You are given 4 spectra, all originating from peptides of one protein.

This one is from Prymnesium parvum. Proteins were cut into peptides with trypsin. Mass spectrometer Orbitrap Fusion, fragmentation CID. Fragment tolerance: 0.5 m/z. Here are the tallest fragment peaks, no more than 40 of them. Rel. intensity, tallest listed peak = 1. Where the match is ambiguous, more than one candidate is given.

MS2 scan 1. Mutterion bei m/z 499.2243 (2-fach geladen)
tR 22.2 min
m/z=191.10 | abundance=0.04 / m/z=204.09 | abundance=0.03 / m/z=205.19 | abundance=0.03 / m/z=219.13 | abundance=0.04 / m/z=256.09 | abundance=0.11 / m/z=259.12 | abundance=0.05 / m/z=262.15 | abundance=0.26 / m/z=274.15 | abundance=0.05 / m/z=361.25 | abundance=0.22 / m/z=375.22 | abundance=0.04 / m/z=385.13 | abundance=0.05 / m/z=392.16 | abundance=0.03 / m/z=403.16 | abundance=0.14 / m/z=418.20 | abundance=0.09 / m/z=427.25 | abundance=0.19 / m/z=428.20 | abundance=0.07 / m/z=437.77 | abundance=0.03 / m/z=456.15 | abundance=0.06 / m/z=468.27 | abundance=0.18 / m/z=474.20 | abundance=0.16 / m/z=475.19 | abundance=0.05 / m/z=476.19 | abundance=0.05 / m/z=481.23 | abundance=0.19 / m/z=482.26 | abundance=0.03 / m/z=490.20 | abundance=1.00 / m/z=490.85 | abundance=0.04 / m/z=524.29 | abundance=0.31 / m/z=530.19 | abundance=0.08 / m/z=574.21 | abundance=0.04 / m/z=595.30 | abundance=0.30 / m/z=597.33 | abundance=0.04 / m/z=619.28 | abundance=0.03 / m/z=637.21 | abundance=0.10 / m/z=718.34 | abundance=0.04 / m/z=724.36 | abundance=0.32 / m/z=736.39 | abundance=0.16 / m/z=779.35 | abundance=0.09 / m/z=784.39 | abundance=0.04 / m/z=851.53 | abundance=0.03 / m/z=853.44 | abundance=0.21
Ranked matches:
#1 GSEEAYVDK, 99%
Peaks accounted for: b_3-H2O = 256.09, y_2 = 262.15, b_3 = 274.15, y_3 = 361.25, a_4 = 375.22, b_4-H2O = 385.13, b_4 = 403.16, y_7-H2O^2 = 418.20, y_7^2 = 427.25, b_5-H2O = 456.15, b_5 = 474.20, b_5 iso1 = 475.19, prec-H2O^2 = 490.20, y_4 = 524.29, y_5 = 595.30, b_6-H2O = 619.28, b_6 = 637.21, b_7-H2O = 718.34, y_6 = 724.36, b_7 = 736.39, y_7 = 853.44

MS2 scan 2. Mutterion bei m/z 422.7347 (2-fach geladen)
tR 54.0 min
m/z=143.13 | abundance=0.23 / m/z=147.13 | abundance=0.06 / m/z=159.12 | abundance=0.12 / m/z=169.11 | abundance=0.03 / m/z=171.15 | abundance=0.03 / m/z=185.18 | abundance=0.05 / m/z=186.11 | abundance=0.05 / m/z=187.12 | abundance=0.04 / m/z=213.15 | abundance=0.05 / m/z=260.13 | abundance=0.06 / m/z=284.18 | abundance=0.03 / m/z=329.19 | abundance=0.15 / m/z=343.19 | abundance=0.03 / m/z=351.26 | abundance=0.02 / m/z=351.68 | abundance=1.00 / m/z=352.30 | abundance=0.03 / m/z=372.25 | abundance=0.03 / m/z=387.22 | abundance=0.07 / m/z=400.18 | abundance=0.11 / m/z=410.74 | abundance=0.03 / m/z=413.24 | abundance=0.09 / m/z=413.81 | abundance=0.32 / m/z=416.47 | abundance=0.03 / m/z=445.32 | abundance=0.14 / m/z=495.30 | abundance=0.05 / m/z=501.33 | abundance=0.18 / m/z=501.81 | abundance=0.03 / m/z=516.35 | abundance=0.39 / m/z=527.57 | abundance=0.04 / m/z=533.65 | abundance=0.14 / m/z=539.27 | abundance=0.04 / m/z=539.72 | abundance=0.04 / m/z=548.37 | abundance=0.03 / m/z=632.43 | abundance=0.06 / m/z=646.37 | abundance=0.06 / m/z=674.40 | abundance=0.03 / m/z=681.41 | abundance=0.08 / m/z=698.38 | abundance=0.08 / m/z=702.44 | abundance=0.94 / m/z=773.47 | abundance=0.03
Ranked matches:
#1 AAWANALK, 99%
Peaks accounted for: b_2 = 143.13, y_1 = 147.13, W immonium = 159.12, y_2 = 260.13, b_3 = 329.19, y_6^2 = 351.68, a_4 = 372.25, y_7^2 = 387.22, b_4 = 400.18, prec-H2O^2 = 413.81, y_4 = 445.32, y_5 = 516.35, b_7-NH3 = 681.41, b_7 = 698.38, y_6 = 702.44, y_7 = 773.47

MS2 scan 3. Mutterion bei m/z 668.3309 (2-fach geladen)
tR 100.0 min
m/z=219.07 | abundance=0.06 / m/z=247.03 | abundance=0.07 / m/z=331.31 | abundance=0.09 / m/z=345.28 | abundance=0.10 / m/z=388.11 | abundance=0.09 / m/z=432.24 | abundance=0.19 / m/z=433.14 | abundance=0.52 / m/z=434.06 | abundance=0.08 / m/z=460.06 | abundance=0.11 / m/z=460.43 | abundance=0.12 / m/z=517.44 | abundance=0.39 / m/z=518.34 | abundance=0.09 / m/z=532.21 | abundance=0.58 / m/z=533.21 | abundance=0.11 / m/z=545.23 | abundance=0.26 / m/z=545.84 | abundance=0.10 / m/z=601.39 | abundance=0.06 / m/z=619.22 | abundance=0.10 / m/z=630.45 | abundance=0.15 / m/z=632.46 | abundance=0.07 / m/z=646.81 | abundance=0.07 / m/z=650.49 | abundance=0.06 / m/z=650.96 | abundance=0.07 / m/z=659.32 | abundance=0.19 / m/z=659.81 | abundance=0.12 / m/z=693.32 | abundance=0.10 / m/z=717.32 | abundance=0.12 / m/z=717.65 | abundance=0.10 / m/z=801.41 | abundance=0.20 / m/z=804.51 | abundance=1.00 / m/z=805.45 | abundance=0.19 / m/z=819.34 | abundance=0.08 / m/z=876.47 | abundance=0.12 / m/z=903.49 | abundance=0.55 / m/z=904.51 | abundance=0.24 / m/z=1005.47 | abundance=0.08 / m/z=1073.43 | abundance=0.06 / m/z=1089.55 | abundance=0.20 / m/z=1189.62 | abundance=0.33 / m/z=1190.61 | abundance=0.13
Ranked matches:
#1 DMWVSSIGEAIK, 99%
Peaks accounted for: a_2 = 219.07, b_2 = 247.03, y_3 = 331.31, b_3 = 433.14, b_3 iso1 = 434.06, y_4 = 460.43, y_5 = 517.44, y_5 iso1 = 518.34, b_4 = 532.21, b_4 iso1 = 533.21, y_10^2 = 545.23, b_5-H2O = 601.39, b_5 = 619.22, y_6 = 630.45, prec-H2O^2 = 659.32, y_7 = 717.32, b_7-H2O = 801.41, y_8 = 804.51, y_8 iso1 = 805.45, b_7 = 819.34, b_8 = 876.47, y_9 = 903.49, y_9 iso1 = 904.51, b_9 = 1005.47, y_10 = 1089.55, b_11 = 1189.62, b_11 iso1 = 1190.61

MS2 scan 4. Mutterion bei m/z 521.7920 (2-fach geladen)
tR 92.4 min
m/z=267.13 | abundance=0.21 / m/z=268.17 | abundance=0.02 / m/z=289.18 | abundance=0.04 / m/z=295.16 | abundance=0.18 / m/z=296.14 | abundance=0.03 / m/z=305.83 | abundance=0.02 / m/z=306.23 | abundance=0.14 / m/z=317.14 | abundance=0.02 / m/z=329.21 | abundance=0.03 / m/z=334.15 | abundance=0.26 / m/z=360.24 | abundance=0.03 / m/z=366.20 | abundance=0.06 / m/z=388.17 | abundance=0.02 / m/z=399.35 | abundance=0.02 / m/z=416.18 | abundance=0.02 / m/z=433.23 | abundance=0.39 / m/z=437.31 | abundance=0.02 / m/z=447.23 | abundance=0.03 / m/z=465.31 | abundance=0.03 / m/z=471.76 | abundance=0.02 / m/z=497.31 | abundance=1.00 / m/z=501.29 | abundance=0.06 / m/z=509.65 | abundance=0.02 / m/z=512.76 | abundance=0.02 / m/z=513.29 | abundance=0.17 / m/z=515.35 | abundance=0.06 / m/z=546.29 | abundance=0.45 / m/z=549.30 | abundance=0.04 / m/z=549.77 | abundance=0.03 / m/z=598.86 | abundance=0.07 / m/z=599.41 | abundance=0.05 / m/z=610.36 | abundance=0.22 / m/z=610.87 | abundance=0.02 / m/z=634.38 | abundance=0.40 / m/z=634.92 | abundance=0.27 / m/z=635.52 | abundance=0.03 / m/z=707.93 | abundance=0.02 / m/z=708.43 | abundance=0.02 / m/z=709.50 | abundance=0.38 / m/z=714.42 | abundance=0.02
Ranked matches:
#1 WFVLPAPGR, 99%
Peaks accounted for: y_3 = 329.21, b_2 = 334.15, b_3 = 433.23, y_5 = 497.31, b_4 = 546.29, y_6 = 610.36, y_7 = 709.50, b_6 = 714.42

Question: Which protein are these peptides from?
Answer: Uncharacterized protein (AB1Y20_023197, A0AB34JER7).

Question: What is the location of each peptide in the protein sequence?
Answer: GSEEAYVDK (521-529), AAWANALK (1191-1198), WFVLPAPGR (1233-1241), DMWVSSIGEAIK (1316-1327).

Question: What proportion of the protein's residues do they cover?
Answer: Residues covered: 38; residues in the protein: 1416; coverage: 3%.